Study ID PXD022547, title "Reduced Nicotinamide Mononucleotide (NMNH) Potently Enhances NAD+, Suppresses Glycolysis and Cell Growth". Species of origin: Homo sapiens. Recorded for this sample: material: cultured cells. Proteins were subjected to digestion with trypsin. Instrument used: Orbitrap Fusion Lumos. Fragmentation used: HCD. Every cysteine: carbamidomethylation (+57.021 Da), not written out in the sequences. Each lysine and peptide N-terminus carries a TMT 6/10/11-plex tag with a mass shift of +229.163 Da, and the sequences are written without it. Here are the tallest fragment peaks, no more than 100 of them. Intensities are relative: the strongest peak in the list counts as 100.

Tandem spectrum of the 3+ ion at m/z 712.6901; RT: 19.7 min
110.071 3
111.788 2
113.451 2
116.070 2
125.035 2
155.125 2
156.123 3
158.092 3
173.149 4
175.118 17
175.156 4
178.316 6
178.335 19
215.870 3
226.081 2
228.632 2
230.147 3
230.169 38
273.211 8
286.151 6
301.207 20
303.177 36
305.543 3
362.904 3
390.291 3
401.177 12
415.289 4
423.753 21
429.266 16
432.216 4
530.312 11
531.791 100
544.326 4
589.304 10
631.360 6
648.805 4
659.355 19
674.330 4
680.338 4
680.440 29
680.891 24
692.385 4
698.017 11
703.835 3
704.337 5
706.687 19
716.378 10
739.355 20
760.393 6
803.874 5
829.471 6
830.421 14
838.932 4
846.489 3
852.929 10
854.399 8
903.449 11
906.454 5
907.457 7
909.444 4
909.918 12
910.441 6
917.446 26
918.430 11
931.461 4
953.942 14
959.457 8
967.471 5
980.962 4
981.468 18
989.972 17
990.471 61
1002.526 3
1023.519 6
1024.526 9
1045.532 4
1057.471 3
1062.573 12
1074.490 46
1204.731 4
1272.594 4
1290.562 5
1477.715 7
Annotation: 531.79: y7^2, 1074.49: b8, 230.17: whole tag, 303.18: y2, 917.45: b13^2, 423.75: y5^2, 739.36: y11^2, 301.21: b1, 659.36: b4, 706.69: prec-H2O^3, 981.47: b14^2, 175.12: y1, 429.27: b2, 830.42: b6, 1062.57: y7, 909.92: y14-NH3^2, 530.31: b3, 918.43: y14^2, 589.30: y8^2, 852.93: b12^2, 716.38: b5, 273.21: a1, 854.40: y13^2, 959.46: b7, 1477.72: y11, 286.15: y2-NH3, 631.36: a4, 829.47: y5-NH3, 1290.56: b10, 803.87: y12^2, 931.46: a7, 432.22: y3, 1045.53: y7-NH3, 544.33: int(EGK), 415.29: int(GK), 1057.47: b8-NH3, 846.49: y5, 158.09: y1-NH3
Possible identities:
1. AQTEGNEDSEGKEQR, probability 0.99
Monoisotopic mass: 2135.0496 Da
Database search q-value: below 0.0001
From protein: StAR-related lipid transfer protein 7, mitochondrial (STARD7, Q9NQZ5)
Protein positions: 126-140
Residues whose order the peaks leave open: S9-E10, G11-K12